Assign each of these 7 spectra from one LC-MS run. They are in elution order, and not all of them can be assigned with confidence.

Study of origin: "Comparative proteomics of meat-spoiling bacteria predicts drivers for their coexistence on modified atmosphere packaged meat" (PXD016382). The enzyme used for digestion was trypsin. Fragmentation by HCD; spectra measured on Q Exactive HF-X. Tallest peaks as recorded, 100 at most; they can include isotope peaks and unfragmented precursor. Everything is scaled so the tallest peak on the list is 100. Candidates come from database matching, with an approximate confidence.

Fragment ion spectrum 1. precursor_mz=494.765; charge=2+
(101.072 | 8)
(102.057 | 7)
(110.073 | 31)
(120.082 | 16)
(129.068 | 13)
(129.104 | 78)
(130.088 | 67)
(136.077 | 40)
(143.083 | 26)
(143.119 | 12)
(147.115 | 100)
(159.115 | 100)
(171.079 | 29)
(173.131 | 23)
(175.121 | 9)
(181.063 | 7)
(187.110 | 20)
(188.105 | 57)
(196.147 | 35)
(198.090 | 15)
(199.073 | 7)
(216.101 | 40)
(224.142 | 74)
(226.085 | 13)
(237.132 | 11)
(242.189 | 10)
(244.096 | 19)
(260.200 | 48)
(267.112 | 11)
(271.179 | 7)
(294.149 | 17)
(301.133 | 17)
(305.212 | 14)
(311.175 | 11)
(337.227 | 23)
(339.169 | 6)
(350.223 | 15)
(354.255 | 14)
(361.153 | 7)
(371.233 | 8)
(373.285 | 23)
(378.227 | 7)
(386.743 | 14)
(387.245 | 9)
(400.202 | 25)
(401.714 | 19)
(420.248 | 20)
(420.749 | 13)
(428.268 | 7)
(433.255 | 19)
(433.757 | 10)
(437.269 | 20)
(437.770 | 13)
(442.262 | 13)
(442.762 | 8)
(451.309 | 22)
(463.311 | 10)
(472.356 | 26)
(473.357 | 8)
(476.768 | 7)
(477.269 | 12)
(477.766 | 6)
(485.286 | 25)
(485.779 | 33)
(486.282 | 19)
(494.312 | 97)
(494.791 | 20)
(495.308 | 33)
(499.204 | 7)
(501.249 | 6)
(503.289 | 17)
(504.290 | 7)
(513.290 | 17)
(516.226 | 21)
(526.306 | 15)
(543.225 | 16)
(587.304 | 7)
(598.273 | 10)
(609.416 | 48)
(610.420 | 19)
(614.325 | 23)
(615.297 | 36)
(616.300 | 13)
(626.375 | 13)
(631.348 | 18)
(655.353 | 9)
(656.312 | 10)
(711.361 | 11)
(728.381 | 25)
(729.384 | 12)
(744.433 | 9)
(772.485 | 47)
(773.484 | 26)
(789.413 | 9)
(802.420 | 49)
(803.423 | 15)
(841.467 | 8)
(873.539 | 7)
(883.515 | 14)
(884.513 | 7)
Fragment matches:
ion	m/z
y1	147.12
y2	260.20
y4	503.29
y5	631.35
y6	744.43
b2	244.10
y1-H2O	129.10
y1-NH3	130.09
y2-H2O	242.19
y3-NH3	371.23
y5-NH3	614.33
b2-H2O	226.09
b3-H2O	339.17
a1	102.06
a2	216.10
Q immonium	101.07
y4 iso1	504.29
Top candidate: ENIQDQLK selected as M+1 - 0.85; else something else - 0.15
Explained intensity: 22% | Bonds covered: 5 of 7 | Neutral mass: 987.515 Da (M+1 peak)
Another precursor seems to contribute: NTYHVILK/2 at m/z 494.29, with y3 373.29, y4 472.36, b4 516.23, y5 609.42, b5 615.30, b6 728.38, y6 772.49, b7 841.47

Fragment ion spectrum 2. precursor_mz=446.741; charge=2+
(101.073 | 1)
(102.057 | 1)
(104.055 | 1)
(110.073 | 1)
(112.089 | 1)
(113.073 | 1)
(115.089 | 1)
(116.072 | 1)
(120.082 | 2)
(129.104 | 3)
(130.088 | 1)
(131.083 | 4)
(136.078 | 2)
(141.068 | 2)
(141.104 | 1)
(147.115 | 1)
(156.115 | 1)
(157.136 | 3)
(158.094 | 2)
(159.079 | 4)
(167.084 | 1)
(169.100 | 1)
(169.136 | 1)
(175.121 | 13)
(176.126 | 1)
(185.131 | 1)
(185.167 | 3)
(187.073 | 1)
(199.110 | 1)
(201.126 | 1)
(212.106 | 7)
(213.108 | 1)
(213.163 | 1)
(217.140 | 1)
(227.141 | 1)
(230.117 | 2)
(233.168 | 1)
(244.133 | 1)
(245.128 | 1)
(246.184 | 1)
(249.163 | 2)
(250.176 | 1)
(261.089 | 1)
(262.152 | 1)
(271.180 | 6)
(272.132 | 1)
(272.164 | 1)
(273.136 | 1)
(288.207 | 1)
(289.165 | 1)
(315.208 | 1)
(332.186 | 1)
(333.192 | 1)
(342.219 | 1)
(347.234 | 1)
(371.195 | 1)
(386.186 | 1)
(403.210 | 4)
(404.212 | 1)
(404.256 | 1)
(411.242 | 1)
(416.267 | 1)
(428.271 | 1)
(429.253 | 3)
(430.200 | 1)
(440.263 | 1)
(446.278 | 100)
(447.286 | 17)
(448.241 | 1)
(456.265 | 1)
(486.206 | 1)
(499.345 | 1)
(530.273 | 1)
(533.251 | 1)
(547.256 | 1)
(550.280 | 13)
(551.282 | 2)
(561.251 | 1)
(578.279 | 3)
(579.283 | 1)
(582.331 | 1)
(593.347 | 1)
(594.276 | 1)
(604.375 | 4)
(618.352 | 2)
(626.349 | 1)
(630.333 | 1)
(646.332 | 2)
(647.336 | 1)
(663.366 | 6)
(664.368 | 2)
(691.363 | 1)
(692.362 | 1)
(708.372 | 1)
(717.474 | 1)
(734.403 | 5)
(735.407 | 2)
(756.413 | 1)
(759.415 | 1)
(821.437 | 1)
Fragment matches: none
Top candidate: no confident match
Neutral mass: 891.467 Da

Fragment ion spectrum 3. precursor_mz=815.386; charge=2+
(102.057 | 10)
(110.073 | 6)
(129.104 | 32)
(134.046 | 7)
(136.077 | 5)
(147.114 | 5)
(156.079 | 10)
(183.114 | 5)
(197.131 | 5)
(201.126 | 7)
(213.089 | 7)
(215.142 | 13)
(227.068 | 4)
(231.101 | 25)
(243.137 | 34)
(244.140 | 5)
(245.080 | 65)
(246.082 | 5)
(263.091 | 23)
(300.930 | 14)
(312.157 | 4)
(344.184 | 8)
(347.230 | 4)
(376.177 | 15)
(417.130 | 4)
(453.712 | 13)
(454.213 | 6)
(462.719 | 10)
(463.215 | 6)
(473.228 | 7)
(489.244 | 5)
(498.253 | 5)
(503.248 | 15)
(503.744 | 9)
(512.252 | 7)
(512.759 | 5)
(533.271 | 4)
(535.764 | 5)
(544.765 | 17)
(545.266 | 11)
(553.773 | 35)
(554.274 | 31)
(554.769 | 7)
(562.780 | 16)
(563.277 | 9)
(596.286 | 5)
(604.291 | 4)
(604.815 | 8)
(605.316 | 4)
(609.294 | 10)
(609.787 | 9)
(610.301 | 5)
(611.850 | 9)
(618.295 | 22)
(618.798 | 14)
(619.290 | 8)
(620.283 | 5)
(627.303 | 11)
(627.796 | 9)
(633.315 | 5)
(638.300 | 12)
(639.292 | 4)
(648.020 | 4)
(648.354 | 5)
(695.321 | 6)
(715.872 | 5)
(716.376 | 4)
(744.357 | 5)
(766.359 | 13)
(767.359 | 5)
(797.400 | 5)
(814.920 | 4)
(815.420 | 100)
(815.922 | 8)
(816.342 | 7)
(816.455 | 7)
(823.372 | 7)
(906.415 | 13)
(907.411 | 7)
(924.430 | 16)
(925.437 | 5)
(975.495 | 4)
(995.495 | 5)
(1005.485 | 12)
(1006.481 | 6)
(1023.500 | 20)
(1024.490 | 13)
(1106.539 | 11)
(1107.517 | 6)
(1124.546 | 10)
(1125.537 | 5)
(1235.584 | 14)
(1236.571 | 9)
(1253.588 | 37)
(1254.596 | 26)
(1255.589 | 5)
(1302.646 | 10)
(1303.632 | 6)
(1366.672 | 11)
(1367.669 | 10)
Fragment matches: none
Top candidate: not identified
Neutral mass: 1628.757 Da

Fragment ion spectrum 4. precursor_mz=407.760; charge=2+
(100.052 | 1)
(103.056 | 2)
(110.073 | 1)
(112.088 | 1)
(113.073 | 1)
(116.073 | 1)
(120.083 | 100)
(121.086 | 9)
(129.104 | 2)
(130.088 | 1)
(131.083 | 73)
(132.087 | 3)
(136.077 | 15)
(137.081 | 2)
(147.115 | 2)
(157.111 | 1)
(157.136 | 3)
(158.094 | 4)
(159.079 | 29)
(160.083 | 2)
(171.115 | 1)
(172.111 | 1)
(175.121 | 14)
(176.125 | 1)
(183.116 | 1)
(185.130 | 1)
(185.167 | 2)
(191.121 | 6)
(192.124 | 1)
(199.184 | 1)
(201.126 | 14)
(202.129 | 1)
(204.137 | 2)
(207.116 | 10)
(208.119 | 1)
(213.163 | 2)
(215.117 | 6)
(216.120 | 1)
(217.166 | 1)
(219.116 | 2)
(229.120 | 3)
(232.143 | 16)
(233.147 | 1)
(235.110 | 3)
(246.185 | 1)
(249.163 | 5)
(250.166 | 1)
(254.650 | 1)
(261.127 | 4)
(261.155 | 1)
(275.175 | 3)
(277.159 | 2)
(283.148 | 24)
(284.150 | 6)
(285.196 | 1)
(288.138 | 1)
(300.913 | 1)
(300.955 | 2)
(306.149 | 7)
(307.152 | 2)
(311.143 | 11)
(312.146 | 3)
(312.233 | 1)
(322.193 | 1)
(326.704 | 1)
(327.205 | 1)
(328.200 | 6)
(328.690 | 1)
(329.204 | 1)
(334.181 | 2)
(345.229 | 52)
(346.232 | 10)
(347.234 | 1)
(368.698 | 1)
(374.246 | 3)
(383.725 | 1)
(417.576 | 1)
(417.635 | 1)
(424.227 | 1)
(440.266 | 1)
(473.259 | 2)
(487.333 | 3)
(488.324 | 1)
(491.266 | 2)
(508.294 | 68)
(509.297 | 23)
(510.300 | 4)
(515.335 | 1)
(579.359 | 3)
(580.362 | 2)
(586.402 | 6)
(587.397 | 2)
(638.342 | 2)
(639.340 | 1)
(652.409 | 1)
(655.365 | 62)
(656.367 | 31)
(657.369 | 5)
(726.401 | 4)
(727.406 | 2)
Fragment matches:
ion	m/z
y1	147.12
y2	204.14
y3	275.18
y4	374.25
y5	487.33
y6	586.40
b2	229.12
y1-H2O	129.10
y1-NH3	130.09
a2	201.13
a2 iso1	202.13
Top candidate: DIVIVAGK - 0.85; else something else - 0.15
Explained intensity: 5% | Bonds covered: 6 of 7 | Neutral mass: 813.505 Da
Another precursor seems to contribute: SAFYIGR/2 at m/z 407.22, with b2 159.08, y1 175.12, y2 232.14, b3 306.15, y3 345.23, y4 508.29, y5 655.37, y6 726.40

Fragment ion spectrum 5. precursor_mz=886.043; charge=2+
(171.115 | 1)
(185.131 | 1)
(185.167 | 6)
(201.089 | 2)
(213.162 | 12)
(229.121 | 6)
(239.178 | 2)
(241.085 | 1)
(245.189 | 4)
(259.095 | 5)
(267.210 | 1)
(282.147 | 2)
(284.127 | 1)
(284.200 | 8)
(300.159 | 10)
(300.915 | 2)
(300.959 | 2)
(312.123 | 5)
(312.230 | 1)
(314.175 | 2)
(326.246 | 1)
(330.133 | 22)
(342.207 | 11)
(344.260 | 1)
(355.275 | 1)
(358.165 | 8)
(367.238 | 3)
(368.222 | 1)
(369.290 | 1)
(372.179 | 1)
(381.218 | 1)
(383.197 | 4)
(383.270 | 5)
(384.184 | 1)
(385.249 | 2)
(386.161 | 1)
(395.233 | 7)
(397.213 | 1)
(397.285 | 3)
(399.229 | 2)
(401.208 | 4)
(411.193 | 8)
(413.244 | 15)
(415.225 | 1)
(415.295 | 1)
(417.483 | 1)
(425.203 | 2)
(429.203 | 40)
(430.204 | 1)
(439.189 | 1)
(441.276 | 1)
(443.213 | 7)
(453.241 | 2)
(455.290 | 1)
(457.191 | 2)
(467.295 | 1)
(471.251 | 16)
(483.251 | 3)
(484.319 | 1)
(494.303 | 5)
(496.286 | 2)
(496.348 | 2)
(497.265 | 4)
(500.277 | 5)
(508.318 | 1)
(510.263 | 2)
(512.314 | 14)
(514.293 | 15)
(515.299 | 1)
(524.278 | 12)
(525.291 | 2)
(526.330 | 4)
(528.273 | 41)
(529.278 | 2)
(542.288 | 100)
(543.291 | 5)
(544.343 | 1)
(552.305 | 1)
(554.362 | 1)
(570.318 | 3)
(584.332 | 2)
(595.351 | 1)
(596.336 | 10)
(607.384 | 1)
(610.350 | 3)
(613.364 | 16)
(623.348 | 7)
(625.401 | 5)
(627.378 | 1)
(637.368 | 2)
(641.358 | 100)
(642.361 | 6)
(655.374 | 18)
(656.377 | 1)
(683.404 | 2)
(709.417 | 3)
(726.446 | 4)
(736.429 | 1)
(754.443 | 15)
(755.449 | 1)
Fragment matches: none
Top candidate: no reliable match
Neutral mass: 1770.071 Da

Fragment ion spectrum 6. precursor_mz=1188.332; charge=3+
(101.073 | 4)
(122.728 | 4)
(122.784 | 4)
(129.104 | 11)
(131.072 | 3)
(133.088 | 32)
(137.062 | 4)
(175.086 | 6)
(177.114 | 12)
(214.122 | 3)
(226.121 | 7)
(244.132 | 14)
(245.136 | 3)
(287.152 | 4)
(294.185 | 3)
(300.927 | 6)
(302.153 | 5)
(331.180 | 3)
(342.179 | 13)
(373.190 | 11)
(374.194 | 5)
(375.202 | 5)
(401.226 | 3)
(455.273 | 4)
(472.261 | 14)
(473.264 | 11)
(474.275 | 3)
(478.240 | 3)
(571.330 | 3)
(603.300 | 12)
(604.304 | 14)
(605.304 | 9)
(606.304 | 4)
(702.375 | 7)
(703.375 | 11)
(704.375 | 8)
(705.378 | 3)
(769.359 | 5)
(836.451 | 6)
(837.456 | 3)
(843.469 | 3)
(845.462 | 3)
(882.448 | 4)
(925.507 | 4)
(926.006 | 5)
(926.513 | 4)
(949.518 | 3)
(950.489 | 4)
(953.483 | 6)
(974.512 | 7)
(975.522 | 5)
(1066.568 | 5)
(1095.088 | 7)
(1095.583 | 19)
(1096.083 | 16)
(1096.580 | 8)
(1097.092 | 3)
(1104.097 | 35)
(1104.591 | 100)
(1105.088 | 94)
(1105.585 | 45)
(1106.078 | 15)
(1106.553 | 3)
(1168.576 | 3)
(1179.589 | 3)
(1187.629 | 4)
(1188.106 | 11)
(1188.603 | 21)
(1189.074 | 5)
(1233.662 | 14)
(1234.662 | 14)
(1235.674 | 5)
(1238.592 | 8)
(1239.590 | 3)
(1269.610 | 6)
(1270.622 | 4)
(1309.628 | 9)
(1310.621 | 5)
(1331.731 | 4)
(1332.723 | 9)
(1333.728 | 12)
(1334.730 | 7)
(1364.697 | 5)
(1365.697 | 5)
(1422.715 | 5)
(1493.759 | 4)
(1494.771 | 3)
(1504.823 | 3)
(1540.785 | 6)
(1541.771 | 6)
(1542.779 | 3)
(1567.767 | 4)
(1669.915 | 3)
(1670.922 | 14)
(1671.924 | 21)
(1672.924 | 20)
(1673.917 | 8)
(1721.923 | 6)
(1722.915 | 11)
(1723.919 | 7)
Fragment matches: none
Top candidate: unknown
Neutral mass: 3561.974 Da

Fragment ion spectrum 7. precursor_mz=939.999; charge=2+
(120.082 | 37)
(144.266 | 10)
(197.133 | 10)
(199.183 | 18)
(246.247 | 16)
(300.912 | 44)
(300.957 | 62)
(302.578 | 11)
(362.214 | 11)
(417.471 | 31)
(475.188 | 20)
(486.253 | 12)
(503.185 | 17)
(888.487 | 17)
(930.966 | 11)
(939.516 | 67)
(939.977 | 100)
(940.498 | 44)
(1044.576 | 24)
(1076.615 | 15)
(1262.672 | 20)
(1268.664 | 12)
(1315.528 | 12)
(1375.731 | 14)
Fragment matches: none
Top candidate: unidentified
Neutral mass: 1877.983 Da